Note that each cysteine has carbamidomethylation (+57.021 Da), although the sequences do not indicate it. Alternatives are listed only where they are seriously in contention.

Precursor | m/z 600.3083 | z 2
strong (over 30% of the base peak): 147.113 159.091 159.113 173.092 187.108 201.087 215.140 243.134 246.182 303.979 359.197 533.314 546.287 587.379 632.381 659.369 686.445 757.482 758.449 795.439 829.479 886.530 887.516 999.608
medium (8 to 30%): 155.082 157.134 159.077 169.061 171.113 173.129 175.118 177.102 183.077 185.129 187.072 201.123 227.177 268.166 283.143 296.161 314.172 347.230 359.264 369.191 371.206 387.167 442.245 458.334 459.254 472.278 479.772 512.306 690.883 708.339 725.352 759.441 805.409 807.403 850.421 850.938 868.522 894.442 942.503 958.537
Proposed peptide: EGAFYVWTVK
Estimated confidence: 0.99
Not ruled out: -
Calculated monoisotopic mass: 1198.6023 Da | Error: -0.2 ppm | Bond coverage: 8 of 9 | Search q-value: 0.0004 | Source protein: Spermatogenesis-associated protein 20 (SPATA20, A4FV36) | Species: Bos taurus | Order taken from the database: E1-G2
Peak annotations: 632.381 is y5, 159.091 is imm(W), 147.113 is y1, 795.439 is y6, 533.314 is y4, 246.182 is y2, 942.503 is y7, 347.230 is y3, 387.167 is b4-H2O, 187.072 is b2, 169.061 is b2-H2O, 159.077 is a2
Further peaks fit a co-eluting peptide: EALEAVEVLVK (2+, m/z 600.35): 201.087 is b2, 314.172 is b3, 359.264 is y3, 458.334 is y4, 587.379 is y5, 686.445 is y6, 757.482 is y7, 886.530 is y8, 999.608 is y9

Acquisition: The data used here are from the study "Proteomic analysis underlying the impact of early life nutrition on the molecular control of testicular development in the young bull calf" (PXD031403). Sample source (organism): Bos taurus. Holstein bull calves were fed a high or moderate plane of nutrition for the first 12 weeks of life. Testes parenchyma proteomes were compared to see how early life nutrition affects testicular development. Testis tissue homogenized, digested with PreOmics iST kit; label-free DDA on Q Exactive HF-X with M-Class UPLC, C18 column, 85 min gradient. Recorded for this sample: material: testes parenchyma. The digestion used trypsin. How were the ions fragmented? By HCD.